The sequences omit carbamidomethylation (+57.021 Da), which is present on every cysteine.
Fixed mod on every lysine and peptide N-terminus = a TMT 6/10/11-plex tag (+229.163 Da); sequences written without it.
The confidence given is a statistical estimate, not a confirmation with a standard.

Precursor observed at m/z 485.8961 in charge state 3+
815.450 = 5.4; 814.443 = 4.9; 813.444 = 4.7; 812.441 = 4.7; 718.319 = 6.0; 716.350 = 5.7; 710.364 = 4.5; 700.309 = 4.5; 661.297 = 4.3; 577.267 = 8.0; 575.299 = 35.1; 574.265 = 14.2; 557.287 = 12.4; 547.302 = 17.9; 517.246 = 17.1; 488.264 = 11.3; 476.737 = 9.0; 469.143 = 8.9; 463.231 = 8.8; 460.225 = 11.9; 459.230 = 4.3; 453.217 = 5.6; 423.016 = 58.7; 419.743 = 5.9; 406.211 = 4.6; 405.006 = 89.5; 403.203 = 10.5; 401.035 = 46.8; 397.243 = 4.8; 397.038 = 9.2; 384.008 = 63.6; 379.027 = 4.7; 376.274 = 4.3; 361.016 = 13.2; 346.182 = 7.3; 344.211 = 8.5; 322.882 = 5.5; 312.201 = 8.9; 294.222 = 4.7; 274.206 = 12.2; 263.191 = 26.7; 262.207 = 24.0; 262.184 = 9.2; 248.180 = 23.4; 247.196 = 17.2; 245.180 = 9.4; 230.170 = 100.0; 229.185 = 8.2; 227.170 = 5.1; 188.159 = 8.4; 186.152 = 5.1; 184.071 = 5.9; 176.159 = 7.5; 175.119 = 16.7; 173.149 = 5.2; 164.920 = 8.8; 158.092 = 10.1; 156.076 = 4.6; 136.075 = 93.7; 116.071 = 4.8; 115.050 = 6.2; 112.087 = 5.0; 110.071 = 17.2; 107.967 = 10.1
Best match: SGGGSYGSGGGGGGGR
Probability correct: 0.99
Close rivals: -
Molecular formula: C54[13C]4H91N20[15N]O23
Calculated monoisotopic mass: 1454.6701 Da
Explained intensity: 38%
Cleavage: one end was not made by the enzyme
Residues the ladder does not order: S1-G4
Assigned peaks: 175.12: y1, 346.18: y4, 403.20: y5, 460.23: y6, 517.25: y7, 574.27: y8, 661.30: y9, 718.32: y10, 488.26: b4, 575.30: b5, 158.09: y1-NH3, 700.31: y10-H2O, 557.29: b5-H2O, 547.30: a5, 112.09: imm(R-NH3), 136.08: imm(Y), 230.17: cleaved tag

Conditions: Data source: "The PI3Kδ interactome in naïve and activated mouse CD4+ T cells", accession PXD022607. The sample is from Mus musculus. Conditions of this sample: material: CD4+ T cell blasts; extract: streptavidin affinity purification; mixed: p110δ-AviTag vs control pull-down, unstimulated vs TCR-stimulated. The proteins underwent trypsin digestion. Mass spectrometer Q Exactive Plus, fragmentation HCD.